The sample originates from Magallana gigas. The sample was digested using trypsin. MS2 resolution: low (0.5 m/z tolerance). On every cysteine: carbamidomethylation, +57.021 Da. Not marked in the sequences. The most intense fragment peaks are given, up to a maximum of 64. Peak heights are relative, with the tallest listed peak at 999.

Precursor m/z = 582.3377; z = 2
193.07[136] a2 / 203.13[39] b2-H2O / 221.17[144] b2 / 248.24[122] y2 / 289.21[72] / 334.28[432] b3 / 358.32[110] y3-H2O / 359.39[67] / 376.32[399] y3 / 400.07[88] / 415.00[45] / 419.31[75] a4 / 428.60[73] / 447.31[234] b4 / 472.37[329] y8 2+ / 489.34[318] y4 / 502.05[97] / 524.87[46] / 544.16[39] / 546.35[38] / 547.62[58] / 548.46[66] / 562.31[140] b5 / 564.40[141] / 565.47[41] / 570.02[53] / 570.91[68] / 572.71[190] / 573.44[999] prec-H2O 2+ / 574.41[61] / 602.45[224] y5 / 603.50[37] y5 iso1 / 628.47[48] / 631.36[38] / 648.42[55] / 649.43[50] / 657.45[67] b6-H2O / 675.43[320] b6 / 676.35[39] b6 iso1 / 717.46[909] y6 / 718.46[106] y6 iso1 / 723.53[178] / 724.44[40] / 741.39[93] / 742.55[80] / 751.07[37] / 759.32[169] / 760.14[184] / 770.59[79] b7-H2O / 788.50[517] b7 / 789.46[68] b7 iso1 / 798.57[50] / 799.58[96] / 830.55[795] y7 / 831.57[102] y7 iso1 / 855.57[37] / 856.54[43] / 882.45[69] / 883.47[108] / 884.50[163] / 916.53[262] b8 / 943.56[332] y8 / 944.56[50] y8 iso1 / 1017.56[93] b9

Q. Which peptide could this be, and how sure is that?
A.
  GYLLDLLQTK [very strong]